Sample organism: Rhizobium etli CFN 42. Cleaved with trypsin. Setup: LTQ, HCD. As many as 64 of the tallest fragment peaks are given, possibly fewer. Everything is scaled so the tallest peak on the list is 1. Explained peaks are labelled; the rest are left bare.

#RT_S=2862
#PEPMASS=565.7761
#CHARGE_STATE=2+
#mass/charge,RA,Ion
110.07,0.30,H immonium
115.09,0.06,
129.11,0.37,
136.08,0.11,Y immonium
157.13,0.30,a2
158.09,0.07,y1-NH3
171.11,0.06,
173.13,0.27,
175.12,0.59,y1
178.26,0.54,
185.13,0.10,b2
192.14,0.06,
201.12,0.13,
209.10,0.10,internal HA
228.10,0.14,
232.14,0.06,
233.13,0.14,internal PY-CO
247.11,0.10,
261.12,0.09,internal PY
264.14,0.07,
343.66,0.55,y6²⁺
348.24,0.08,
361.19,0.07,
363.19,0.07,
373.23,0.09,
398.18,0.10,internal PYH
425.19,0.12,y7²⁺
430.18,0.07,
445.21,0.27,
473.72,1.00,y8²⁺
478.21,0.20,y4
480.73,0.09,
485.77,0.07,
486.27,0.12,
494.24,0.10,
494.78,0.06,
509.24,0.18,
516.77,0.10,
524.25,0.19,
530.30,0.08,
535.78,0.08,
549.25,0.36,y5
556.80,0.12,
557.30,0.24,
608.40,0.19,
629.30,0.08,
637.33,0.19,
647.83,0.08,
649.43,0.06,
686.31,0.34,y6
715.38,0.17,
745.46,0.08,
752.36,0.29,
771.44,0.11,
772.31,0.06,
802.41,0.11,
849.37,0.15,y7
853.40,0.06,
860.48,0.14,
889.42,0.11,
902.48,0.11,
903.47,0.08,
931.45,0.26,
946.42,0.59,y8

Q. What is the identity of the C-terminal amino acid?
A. Arginine (R).

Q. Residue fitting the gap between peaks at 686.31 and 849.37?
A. The two peaks differ by 163.06; this matches tyrosine (Y), residue mass 163.06.

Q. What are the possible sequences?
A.
1) ALPYHAGMDR (very high)

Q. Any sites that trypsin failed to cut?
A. None present.

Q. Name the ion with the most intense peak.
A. The ion observed at m/z 473.72 is y8²⁺. It represents the last 8 residues (PYHAGMDR), charge 2+.

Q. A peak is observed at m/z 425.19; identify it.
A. The ion y7²⁺ gives the peak at m/z 425.19; it corresponds to the last 7 residues (YHAGMDR), charge 2+.